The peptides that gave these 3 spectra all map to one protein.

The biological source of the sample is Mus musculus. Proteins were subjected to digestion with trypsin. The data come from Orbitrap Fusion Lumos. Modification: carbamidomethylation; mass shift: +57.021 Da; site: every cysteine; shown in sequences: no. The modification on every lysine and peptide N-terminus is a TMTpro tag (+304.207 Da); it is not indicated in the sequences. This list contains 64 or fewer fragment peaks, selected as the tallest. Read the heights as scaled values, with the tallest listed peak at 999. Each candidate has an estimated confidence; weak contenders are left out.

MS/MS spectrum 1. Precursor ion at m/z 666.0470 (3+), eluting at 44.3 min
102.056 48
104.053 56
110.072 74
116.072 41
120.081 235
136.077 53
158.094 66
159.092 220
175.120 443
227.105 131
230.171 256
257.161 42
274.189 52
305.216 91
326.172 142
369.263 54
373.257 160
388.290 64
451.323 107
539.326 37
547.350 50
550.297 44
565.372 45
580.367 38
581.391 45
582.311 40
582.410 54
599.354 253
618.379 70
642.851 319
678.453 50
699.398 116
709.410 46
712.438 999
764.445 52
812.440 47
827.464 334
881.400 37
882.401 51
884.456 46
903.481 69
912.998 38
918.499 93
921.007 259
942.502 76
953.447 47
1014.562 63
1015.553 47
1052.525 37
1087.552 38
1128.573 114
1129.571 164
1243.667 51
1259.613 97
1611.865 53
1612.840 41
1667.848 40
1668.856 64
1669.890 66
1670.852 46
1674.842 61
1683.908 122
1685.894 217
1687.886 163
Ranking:
  KMWDDLPEVVR | 99%
Marked peaks:
102.056 48 immonium E
104.053 56 immonium M
110.072 74 unknown
116.072 41 unknown
120.081 235 unknown
136.077 53 unknown
158.094 66 y1-NH3
159.092 220 immonium W
175.120 443 y1
227.105 131 int(PE)
230.171 256 unknown
257.161 42 y2-NH3
274.189 52 y2
305.216 91 whole tag
326.172 142 int(DLP)
369.263 54 b1²⁺
373.257 160 y3
388.290 64 unknown
451.323 107 unknown
539.326 37 unknown
547.350 50 unknown
550.297 44 unknown
565.372 45 unknown
580.367 38 unknown
581.391 45 unknown
582.311 40 unknown
582.410 54 unknown
599.354 253 y5
618.379 70 unknown
642.851 319 b5²⁺
678.453 50 unknown
699.398 116 b6²⁺
709.410 46 unknown
712.438 999 y6
764.445 52 unknown
812.440 47 b8²⁺
827.464 334 y7
881.400 37 unknown
882.401 51 unknown
884.456 46 unknown
903.481 69 unknown
912.998 38 unknown
918.499 93 unknown
921.007 259 unknown
942.502 76 unknown
953.447 47 unknown
1014.562 63 unknown
1015.553 47 unknown
1052.525 37 unknown
1087.552 38 unknown
1128.573 114 y9
1129.571 164 unknown
1243.667 51 unknown
1259.613 97 y10
1611.865 53 unknown
1612.840 41 unknown
1667.848 40 unknown
1668.856 64 unknown
1669.890 66 unknown
1670.852 46 unknown
1674.842 61 unknown
1683.908 122 unknown
1685.894 217 unknown
1687.886 163 unknown

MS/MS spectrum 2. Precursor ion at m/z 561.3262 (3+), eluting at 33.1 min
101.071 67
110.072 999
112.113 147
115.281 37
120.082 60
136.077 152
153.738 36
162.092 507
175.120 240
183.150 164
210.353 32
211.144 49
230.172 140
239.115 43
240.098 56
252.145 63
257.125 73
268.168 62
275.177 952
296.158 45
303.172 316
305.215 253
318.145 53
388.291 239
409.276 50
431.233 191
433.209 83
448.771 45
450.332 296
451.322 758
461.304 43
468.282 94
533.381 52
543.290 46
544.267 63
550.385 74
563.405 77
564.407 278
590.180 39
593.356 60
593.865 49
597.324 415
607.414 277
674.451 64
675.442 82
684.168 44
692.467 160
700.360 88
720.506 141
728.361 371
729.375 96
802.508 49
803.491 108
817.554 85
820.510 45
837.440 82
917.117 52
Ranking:
  YEMHPLGVK | 99%
Marked peaks:
101.071 67 unknown
110.072 999 immonium H
112.113 147 unknown
115.281 37 unknown
120.082 60 unknown
136.077 152 immonium Y
153.738 36 unknown
162.092 507 unknown
175.120 240 unknown
183.150 164 unknown
210.353 32 unknown
211.144 49 unknown
230.172 140 unknown
239.115 43 unknown
240.098 56 unknown
252.145 63 unknown
257.125 73 unknown
268.168 62 int(PLG)
275.177 952 unknown
296.158 45 unknown
303.172 316 unknown
305.215 253 whole tag
318.145 53 unknown
388.291 239 unknown
409.276 50 y5²⁺
431.233 191 unknown
433.209 83 b4²⁺
448.771 45 unknown
450.332 296 unknown
451.322 758 y1
461.304 43 unknown
468.282 94 b1
533.381 52 unknown
543.290 46 unknown
544.267 63 unknown
550.385 74 y2
563.405 77 unknown
564.407 278 unknown
590.180 39 unknown
593.356 60 unknown
593.865 49 unknown
597.324 415 b2
607.414 277 y3
674.451 64 unknown
675.442 82 unknown
684.168 44 unknown
692.467 160 unknown
700.360 88 a3
720.506 141 y4
728.361 371 b3
729.375 96 unknown
802.508 49 unknown
803.491 108 unknown
817.554 85 y5
820.510 45 unknown
837.440 82 unknown
917.117 52 unknown

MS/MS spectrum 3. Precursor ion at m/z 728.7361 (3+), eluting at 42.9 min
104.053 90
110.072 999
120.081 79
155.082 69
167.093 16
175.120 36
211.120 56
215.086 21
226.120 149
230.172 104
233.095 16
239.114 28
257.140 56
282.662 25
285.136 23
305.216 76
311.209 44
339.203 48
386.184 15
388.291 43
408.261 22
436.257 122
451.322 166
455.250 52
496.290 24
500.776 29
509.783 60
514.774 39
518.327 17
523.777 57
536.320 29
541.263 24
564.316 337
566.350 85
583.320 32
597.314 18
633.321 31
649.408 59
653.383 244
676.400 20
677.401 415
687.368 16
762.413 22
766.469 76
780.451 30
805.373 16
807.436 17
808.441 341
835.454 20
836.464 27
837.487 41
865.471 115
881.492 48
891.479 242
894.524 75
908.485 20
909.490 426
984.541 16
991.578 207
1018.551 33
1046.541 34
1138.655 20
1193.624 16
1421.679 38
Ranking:
  MQIMTHFPGAISDK | 99%
Marked peaks:
104.053 90 immonium M
110.072 999 immonium H
120.081 79 immonium F
155.082 69 int(PG)
167.093 16 unknown
175.120 36 unknown
211.120 56 int(TH-CO)
215.086 21 int(MT-H2O)
226.120 149 int(PGA)
230.172 104 unknown
233.095 16 int(MT)
239.114 28 int(TH)
257.140 56 int(HF-CO)
282.662 25 unknown
285.136 23 int(HF)
305.216 76 whole tag
311.209 44 unknown
339.203 48 int(PGAI)
386.184 15 int(THF)
388.291 43 unknown
408.261 22 a1
436.257 122 b1
451.322 166 y1
455.250 52 unknown
496.290 24 y7²⁺
500.776 29 unknown
509.783 60 unknown
514.774 39 b6-H2O²⁺
518.327 17 unknown
523.777 57 b6²⁺
536.320 29 a2
541.263 24 int(PGAISD)
564.316 337 b2
566.350 85 y2
583.320 32 unknown
597.314 18 b7²⁺
633.321 31 unknown
649.408 59 a3
653.383 244 y3
676.400 20 unknown
677.401 415 b3
687.368 16 unknown
762.413 22 unknown
766.469 76 y4
780.451 30 a4
805.373 16 unknown
807.436 17 unknown
808.441 341 b4
835.454 20 unknown
836.464 27 unknown
837.487 41 unknown
865.471 115 unknown
881.492 48 a5
891.479 242 b5-H2O
894.524 75 y6
908.485 20 unknown
909.490 426 b5
984.541 16 unknown
991.578 207 y7
1018.551 33 a6
1046.541 34 b6
1138.655 20 y8
1193.624 16 b7
1421.679 38 unknown

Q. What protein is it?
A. D-beta-hydroxybutyrate dehydrogenase, mitochondrial (Bdh1, Q80XN0).

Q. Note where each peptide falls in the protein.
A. YEMHPLGVK (224-232), KMWDDLPEVVR (259-269), MQIMTHFPGAISDK (326-339).

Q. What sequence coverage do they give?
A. 10% of the sequence (34 out of 343 residues).